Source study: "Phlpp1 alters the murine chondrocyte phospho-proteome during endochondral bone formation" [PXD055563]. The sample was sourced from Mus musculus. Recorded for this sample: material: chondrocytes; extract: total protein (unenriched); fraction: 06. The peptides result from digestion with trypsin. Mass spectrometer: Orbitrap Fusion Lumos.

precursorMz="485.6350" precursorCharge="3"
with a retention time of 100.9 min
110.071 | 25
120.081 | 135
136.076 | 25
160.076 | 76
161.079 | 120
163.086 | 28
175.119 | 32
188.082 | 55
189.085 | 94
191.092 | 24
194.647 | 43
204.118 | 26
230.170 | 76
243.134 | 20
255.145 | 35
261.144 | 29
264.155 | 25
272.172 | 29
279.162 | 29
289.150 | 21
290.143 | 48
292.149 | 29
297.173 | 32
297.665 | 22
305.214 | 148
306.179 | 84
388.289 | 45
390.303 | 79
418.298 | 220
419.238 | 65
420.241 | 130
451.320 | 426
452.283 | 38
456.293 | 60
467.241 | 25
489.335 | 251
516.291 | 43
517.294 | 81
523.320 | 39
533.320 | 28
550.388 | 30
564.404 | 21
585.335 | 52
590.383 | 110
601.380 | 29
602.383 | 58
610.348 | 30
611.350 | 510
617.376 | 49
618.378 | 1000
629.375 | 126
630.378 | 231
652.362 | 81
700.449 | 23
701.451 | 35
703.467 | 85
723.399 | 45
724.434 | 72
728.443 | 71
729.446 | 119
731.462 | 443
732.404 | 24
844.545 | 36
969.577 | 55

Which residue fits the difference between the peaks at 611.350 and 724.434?
That is a gap of 113.084, so it matches leucine or isoleucine (L/I) (residue mass 113.084).

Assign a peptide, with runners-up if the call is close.
[TMTpro]-IAELLC[Carbamidomethyl]K[TMTpro]
Confidence in the match: confident

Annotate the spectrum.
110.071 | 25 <?>
120.081 | 135 <?>
136.076 | 25 <?>
160.076 | 76 <?>
161.079 | 120 <?>
163.086 | 28 <?>
175.119 | 32 <?>
188.082 | 55 <?>
189.085 | 94 <?>
191.092 | 24 <?>
194.647 | 43 <?>
204.118 | 26 <?>
230.170 | 76 <?>
243.134 | 20 <internal EL>
255.145 | 35 <?>
261.144 | 29 <?>
264.155 | 25 <?>
272.172 | 29 <?>
279.162 | 29 <?>
289.150 | 21 <?>
290.143 | 48 <?>
292.149 | 29 <?>
297.173 | 32 <?>
297.665 | 22 <y2-NH3^2>
305.214 | 148 <tag ion>
306.179 | 84 <y2^2>
388.289 | 45 <?>
390.303 | 79 <a1>
418.298 | 220 <b1>
419.238 | 65 <?>
420.241 | 130 <?>
451.320 | 426 <y1>
452.283 | 38 <?>
456.293 | 60 <?>
467.241 | 25 <?>
489.335 | 251 <b2>
516.291 | 43 <?>
517.294 | 81 <?>
523.320 | 39 <?>
533.320 | 28 <?>
550.388 | 30 <?>
564.404 | 21 <?>
585.335 | 52 <?>
590.383 | 110 <a3>
601.380 | 29 <?>
602.383 | 58 <?>
610.348 | 30 <?>
611.350 | 510 <y2>
617.376 | 49 <?>
618.378 | 1000 <b3>
629.375 | 126 <?>
630.378 | 231 <?>
652.362 | 81 <?>
700.449 | 23 <?>
701.451 | 35 <?>
703.467 | 85 <a4>
723.399 | 45 <?>
724.434 | 72 <y3>
728.443 | 71 <?>
729.446 | 119 <?>
731.462 | 443 <b4>
732.404 | 24 <?>
844.545 | 36 <b5>
969.577 | 55 <?>